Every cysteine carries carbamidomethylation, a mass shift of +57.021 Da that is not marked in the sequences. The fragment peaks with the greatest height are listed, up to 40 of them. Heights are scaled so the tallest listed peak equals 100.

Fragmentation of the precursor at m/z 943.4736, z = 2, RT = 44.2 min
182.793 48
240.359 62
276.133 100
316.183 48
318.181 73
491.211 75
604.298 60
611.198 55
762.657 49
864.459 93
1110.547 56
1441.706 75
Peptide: GLFQYLNADFILNDDK
Certainty: high
PTMs: none; Molecular formula: C87H128N20O27; Calculated mass: 1884.9258 Da; Share of listed intensity explained: 38%; Bonds covered: 4 of 15; Observed mass: 1884.933 Da; Residues the ladder does not order: G1-F3, Q4-D9, F10-I11, N13-K16
Assigned peaks: b(3) (318.181) | y(4) (491.211) | y(5) (604.298) | y(7) (864.459)

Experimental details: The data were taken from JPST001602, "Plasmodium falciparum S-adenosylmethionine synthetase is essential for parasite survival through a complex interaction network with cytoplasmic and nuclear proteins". The study characterises S-adenosylmethionine synthetase (PfSAMS) of Plasmodium falciparum with a conditional knockdown and proximity-dependent biotin identification (BioID). Parasite lines expressing PfSAMS fused to GFP-BirA were biotin-labelled, and biotinylated proteins from schizonts or gametocytes were enriched on streptavidin and compared with controls to define the PfSAMS interaction network. The sample: organism: Plasmodium falciparum; strain: NF54; extract: streptavidin pull-down of biotinylated proteins; method: nanoLC-MS/MS Orbitrap Exploris 480 DDA positive mode. The proteins underwent trypsin digestion. MS/MS fragmentation: HCD.